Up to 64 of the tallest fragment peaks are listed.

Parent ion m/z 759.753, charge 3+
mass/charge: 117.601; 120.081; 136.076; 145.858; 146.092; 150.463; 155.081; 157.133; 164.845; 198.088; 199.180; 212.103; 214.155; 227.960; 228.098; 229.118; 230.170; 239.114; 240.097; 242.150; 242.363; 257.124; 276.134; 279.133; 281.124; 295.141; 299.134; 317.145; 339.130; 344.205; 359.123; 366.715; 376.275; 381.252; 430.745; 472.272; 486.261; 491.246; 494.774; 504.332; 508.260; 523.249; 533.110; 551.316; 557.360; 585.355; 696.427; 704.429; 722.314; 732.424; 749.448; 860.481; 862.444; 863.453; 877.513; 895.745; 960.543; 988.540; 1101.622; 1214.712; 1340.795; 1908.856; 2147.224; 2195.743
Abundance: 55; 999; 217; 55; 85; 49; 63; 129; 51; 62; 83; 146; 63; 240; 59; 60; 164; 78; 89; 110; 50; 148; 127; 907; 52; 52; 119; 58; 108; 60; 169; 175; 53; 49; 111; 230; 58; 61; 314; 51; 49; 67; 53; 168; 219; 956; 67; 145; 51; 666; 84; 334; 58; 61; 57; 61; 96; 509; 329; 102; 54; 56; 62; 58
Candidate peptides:
1) (+229.16)-AGNLFQQLILQSGTALNPY (90%)
Modifications: a TMT 6/10/11-plex tag on the N-terminus | Calculated monoisotopic mass: 2276.2368 Da | Explained intensity: 64% | Backbone bonds with an ion: 8 of 18 | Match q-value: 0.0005 | From protein: Glutactin (Glt, P33438) | Location: 261-279 | Organism: Drosophila melanogaster | Precursor neutral mass: 2276.237 Da | Residues whose order the peaks leave open: A1-N3, L10-N17, P18-Y19
Annotation:
279.133,y2
472.272,b3
585.355,b4
732.424,b5
860.481,b6
988.540,b7
1101.622,b8
1214.712,b9
557.360,a4
704.429,a5
960.543,a7
212.103,NP internal
214.155,QL-CO internal
242.150,QL internal
257.124,QQ internal
276.134,FQ internal
317.145,SGTA internal
120.081,imm. F
136.076,imm. Y
230.170,whole tag

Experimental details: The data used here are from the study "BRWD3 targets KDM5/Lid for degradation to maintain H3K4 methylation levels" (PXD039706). Sample origin: Drosophila melanogaster. The sample: material: embryos; time: 18-24 h after egg laying; extract: anti-HA immunoprecipitation; mixed conditions: BRWD3-HA IP and Oregon-R control IP, 3 replicates each. Proteins were subjected to digestion with trypsin. The mass spectrometer used was Orbitrap Fusion, with HCD as the fragmentation method.